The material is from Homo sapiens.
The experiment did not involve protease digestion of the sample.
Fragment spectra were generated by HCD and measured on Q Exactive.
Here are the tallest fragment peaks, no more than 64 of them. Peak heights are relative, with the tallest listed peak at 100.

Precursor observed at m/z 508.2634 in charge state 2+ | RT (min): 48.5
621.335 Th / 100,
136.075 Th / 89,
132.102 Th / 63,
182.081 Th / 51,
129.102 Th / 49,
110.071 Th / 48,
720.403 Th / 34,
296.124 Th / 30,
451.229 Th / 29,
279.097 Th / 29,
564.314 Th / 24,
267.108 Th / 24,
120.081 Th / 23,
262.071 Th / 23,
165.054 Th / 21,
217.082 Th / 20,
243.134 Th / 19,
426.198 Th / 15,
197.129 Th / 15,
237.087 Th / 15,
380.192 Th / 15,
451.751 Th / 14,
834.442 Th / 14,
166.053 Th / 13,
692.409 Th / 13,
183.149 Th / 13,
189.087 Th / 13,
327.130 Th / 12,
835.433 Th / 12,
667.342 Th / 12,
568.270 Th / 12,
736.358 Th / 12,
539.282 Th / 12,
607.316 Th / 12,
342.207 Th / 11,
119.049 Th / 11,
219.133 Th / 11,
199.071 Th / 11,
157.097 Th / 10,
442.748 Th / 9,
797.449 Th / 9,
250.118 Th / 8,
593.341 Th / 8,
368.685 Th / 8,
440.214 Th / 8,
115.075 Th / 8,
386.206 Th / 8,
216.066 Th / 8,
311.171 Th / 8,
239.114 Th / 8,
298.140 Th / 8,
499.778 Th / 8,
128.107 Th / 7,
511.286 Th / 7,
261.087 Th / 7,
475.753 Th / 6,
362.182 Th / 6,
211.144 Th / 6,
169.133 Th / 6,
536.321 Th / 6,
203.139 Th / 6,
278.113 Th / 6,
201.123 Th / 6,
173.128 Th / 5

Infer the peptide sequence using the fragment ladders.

The neutral mass of the precursor (m/z 508.2634, 2+) is 1014.512 Da.

b series, read from the N-terminus, starting from a proton (1.007):
b2 267.108: +266.101 = a gap (could be E + H, in either order)
b3 380.192: +113.084 = L/I
b4 451.229: +71.037 = A
b5 564.314: +113.085 = L/I
b6 621.335: +57.021 = G
b7 720.403: +99.068 = V
b8 834.442: +114.039 = N
What is left from the last b ion to MH+ less water: 163.07 = Y

These singly charged ions give only part of the sequence: [266.101]LALGVNY. Leu and Ile weigh the same, so both are written L.

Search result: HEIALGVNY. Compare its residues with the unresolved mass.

HE weighs 266.102, for the gap of 266.101.
Total: 1014.513 Da calculated, 1014.512 Da from the precursor.

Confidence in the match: 0.99
Assigned peaks: 110.071 -> immonium H | 129.102 -> int GV-CO | 136.075 -> immonium Y | 157.097 -> int GV | 182.081 -> y1 | 239.114 -> a2 | 243.134 -> int EI | 267.108 -> b2 | 278.113 -> y2-H2O | 279.097 -> y2-NH3 | 296.124 -> y2 | 311.171 -> b6(2+) | 362.182 -> b3-H2O | 380.192 -> b3 | 451.229 -> b4 | 536.321 -> a5 | 564.314 -> b5 | 593.341 -> a6 | 621.335 -> b6 | 692.409 -> a7 | 720.403 -> b7 | 834.442 -> b8